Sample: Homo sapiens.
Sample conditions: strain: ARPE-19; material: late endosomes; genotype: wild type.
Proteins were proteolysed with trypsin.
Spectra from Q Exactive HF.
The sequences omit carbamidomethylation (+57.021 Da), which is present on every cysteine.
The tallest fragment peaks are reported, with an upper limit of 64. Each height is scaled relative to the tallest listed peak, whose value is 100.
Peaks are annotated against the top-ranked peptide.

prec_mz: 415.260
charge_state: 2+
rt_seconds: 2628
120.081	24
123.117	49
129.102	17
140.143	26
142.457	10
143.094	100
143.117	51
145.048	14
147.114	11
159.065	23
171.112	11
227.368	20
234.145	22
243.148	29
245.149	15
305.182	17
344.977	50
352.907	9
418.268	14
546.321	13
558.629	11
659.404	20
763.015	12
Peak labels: 147.114 y1 +K, 234.145 y2 +S, 305.182 y3 +A, 418.268 y4 +L, 546.321 y5 +Q, 659.404 y6 +L, 171.112 b2 +GL, 129.102 y1-18, 143.117 a2
Best hit: GLLQLASK
Conf.: very high
Formula: C37H68N10O11; Bonds covered: 6 of 7; Protein: Magnesium transporter NIPA3 (NIPAL1, Q6NVV3); Position in protein: 92-99; Protein's organism: Homo sapiens; Residues whose order the peaks leave open: G1-L2